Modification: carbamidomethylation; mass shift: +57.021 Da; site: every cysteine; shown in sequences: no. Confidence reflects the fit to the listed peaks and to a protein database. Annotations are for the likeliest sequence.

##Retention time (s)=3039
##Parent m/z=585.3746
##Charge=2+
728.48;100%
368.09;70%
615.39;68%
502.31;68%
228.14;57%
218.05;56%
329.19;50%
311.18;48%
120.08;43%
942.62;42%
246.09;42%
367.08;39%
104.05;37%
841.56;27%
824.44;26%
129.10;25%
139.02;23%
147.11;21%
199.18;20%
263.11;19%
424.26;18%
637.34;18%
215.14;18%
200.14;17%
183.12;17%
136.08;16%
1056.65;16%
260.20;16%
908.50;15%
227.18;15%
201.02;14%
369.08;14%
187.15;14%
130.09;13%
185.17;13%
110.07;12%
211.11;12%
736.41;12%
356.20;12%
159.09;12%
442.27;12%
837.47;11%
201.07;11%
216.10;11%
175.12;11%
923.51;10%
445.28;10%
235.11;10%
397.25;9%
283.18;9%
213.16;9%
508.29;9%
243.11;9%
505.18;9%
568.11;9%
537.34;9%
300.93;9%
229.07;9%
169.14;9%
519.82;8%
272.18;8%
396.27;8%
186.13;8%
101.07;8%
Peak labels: immonium Q 101.07, y1-H2O 129.10, y1-NH3 130.09, y1 147.11, internal-TI-CO 187.15, internal-IL-CO 199.18, a2 200.14, b2-NH3 211.11, internal-TI 215.14, internal-NT 216.10, internal-IL 227.18, b2 228.14, internal-GGQ 243.11, y2 260.20, b3-H2O 311.18, b3 329.19, internal-IGGQ 356.20, b4-H2O 424.26, b4 442.27, y4 445.28, y5 502.31, y10-H2O^2+ 519.82, b5-H2O 537.34, y6 615.39, y7 728.48, y8 841.56, y9 942.62, y10 1056.65
ID: INTILIGGQLK
Confidence: 0.99
Calculated mass: 1168.7180 Da
Intensity explained: 53%
Cleavages seen: 9 of 10
Protein: DeoR/GlpR family DNA-binding transcription regulator (RAK27_05925, A0AAW9JUA1)
Protein's organism: Carnobacterium maltaromaticum
Stretches of unproven order: G8-Q9
Likely co-fragmented peptide: FDATVEVAYR (2+, m/z 585.80): y1 175.12, b2 263.11, y4 508.29, y5 637.34, y6 736.41, y8 908.50

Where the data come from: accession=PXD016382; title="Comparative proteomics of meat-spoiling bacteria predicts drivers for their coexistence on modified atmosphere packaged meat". Sample details: material: bacterial cells; medium: meat simulation medium; time: exponential growth phase. The sample was digested using trypsin. Fragmentation by HCD; spectra measured on Q Exactive HF-X.